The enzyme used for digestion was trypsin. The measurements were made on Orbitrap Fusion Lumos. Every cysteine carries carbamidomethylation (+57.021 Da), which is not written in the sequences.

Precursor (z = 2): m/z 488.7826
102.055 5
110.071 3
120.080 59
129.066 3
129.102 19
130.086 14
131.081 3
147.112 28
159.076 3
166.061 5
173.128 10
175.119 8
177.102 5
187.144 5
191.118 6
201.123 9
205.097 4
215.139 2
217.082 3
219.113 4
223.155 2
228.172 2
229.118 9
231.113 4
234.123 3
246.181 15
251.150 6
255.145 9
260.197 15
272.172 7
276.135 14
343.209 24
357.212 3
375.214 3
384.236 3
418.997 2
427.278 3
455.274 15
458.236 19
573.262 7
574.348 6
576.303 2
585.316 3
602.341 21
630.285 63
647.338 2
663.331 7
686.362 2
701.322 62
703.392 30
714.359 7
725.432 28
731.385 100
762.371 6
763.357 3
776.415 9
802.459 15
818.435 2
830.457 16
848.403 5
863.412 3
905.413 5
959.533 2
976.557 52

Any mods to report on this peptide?
None to report.

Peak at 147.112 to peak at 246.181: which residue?
The gap comes to 99.069. The residue that fits is valine (V), residue mass 99.068.

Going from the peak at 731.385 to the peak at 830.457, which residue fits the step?
With a residue mass of 99.068, valine (V) matches the gap of 99.072.

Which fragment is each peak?
102.055 [E immonium] | 120.080 [F immonium] | 129.102 [y1-18] | 130.086 [y1-17] | 147.112 [y1] | 228.172 [y2-18] | 246.181 [y2] | 357.212 [y3-18] | 384.236 [b3] | 427.278 [a4] | 455.274 [b4] | 574.348 [a5] | 576.303 [y5-17] | 585.316 [b5-17] | 602.341 [b5] | 703.392 [a6] | 714.359 [b6-17] | 731.385 [b6] | 802.459 [a7] | 830.457 [b7] | 976.557 [prec]

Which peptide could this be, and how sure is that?
1. RVQAFEVK: 99%

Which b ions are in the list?
b3, b4, b5, b6 and b7.

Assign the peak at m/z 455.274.
The annotation at m/z 455.274 is b4, which stands for the first 4 residues (RVQA), charge 1+.